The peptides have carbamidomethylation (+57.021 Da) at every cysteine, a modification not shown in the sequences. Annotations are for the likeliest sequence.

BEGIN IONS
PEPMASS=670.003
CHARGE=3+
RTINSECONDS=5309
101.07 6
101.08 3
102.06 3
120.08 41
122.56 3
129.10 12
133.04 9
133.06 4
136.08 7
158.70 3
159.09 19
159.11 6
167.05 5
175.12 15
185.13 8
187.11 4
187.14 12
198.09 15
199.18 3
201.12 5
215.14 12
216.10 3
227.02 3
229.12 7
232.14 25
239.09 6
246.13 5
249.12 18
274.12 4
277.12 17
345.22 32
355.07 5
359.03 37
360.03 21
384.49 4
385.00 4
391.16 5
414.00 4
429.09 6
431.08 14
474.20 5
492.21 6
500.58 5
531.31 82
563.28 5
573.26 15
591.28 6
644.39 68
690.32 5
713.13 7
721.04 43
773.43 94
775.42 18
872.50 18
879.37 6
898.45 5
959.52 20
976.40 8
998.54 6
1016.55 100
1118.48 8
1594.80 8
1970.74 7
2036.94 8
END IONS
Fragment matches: 101.07 [immonium Q], 102.06 [immonium E], 120.08 [immonium F], 133.04 [immonium C(cam)], 159.09 [immonium W], 159.11 [int(SV-CO)], 175.12 [y1], 187.11 [int(SV)], 198.09 [int(NT-H2O)], 201.12 [int(TV)], 216.10 [int(NT)], 229.12 [int(VE)], 232.14 [y2], 246.13 [int(CL-CO)], 249.12 [a2], 274.12 [int(CL)], 277.12 [b2], 345.22 [y3], 391.16 [b3], 474.20 [b4-H2O], 492.21 [b4], 531.31 [y4], 563.28 [a5], 573.26 [b5-H2O], 591.28 [b5], 644.39 [y5], 773.43 [y6], 872.50 [y7], 879.37 [b7], 959.52 [y8], 998.54 [y9-H2O], 1016.55 [y9], 1118.48 [b10-H2O]
Shortlist: {"FENTVQCLGSVELWLGR": 0.99}
PTMs: only the fixed ones | Chemical formula: C89H138N24O27S | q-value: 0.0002 | Protein's organism: Drosophila melanogaster | Neutral mass: 2006.987 Da | Stretches of unproven order: F1-E2, Q6-C7

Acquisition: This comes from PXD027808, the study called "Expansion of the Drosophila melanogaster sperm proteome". Sample source (organism): Drosophila melanogaster. Conditions of this sample: strain: w1118; material: sperm from seminal vesicles; time: 7 days old; medium: cornmeal medium. For digestion, trypsin was used. Acquisition instrument: Q Exactive.